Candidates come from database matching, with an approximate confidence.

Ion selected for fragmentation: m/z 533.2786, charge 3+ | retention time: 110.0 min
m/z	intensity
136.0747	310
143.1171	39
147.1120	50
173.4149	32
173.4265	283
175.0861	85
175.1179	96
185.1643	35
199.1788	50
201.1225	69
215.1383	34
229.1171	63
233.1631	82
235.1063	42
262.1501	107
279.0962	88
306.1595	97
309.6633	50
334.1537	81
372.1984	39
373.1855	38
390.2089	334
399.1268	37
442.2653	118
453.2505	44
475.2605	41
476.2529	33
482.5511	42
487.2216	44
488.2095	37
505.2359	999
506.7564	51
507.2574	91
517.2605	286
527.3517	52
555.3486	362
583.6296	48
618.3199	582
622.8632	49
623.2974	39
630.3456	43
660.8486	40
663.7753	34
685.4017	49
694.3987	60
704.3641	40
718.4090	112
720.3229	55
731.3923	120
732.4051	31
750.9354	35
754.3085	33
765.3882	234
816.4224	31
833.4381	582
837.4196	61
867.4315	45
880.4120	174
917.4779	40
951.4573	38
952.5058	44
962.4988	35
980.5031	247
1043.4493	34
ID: KAEILYDFLDQSR
ID confidence: 99%
Molecular formula: C72H112N18O23
Mass error: -0.5 ppm
Matched intensity: 66%
Backbone bonds with an ion: 9 of 12
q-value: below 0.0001
From protein: Phosphoserine aminotransferase (serC, A0A3E2VJR0)
Location: 270-282
Order taken from the database: K1-I4
Labelled peaks: y1 175.12 | y2 262.15 | y3 390.21 | y4 505.24 | y5 618.32 | y5^2 309.66 | y6 765.39 | y7 880.41 | b4 442.27 | b5 555.35 | b6 718.41 | b7 833.44 | b8 980.50 | y3-H2O 372.20 | y3-NH3 373.19 | y4-H2O 487.22 | y4-NH3 488.21 | b8-H2O 962.50 | a5 527.35 | a8 952.51 | int LD-CO 201.12 | int LD 229.12 | int YD 279.10 | imm. Y 136.07

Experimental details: Experimental condition: material: cell lysate; treatment: vehicle (DMSO); time: 4 h. Proteins were subjected to digestion with trypsin. Data acquired on Orbitrap Fusion.